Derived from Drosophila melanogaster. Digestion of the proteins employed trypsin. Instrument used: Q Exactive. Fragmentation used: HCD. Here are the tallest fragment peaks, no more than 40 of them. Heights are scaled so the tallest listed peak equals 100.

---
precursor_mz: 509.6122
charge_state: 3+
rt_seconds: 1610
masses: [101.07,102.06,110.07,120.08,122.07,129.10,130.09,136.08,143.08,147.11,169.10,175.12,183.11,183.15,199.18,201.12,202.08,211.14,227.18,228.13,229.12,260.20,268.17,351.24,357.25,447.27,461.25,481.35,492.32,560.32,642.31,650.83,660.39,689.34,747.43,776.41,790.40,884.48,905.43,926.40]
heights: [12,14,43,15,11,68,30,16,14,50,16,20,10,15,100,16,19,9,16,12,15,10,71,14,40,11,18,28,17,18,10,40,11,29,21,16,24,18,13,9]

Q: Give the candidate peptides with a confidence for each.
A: LISNSQHSTTTPLK
Confidence: almost certain

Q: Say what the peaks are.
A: 101.07: Q immonium, 110.07: H immonium, 129.10: y1-H2O, 130.09: y1-NH3, 147.11: y1, 183.11: internal-IS-H2O, 183.15: internal-PL-CO, 199.18: a2, 201.12: internal-IS, 202.08: internal-SN, 211.14: internal-PL, 227.18: b2, 260.20: y2, 357.25: y3, 642.31: y12-NH3 2+, 650.83: y12 2+, 660.39: y6, 747.43: y7, 884.48: y8

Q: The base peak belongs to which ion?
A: The signal at m/z 199.18 is annotated a2: the first 2 residues (LI), charge 1+, minus CO.

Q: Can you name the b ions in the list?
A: b2.